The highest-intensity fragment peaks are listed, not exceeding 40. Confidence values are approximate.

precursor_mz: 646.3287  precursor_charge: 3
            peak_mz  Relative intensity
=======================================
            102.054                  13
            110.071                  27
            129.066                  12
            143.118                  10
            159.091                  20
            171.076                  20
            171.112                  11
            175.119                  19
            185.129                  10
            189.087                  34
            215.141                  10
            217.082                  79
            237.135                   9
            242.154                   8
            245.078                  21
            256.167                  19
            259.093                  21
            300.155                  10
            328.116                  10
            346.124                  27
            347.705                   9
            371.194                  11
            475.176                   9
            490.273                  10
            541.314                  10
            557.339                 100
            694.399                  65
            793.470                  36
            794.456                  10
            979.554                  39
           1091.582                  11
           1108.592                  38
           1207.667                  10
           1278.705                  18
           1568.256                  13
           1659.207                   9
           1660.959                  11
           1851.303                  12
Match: TDEELAAVEWVHPTAIR - 99%
Modified residues: none | Monoisotopic mass: 1935.9690 Da | Mass error: -2.5 ppm | Matched intensity: 86% | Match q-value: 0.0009 | Taxon: Haloferax volcanii | Cleavage: one end was not made by the enzyme
Fragment ions: 557.34 -> y5, 217.08 -> b2, 694.40 -> y6, 979.55 -> y8, 1108.59 -> y9, 793.47 -> y7, 189.09 -> a2, 110.07 -> immonium H, 346.12 -> b3, 245.08 -> int. DE, 259.09 -> int. EE, 159.09 -> immonium W, 256.17 -> int. LAA, 175.12 -> y1, 1278.71 -> y11, 102.05 -> immonium E, 1091.58 -> y9-17, 171.11 -> int. AV, 371.19 -> int. AAVE, 300.16 -> int. AVE, 143.12 -> int. AV-28, 1207.67 -> y10, 328.12 -> b3-18, 490.27 -> y8(2+), 185.13 -> int. LA, 347.71 -> y6(2+), 475.18 -> b4, 237.14 -> int. VH

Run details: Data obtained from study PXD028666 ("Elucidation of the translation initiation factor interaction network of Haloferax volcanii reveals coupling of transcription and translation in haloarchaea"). The sample was sourced from Haloferax volcanii. Sample conditions: material: cytoplasmic extract, nickel affinity eluate; extract: His6-tag co-affinity isolation, tryptic digest. enzyme=trypsin. Mass spectrometer LTQ Orbitrap Velos, fragmentation HCD.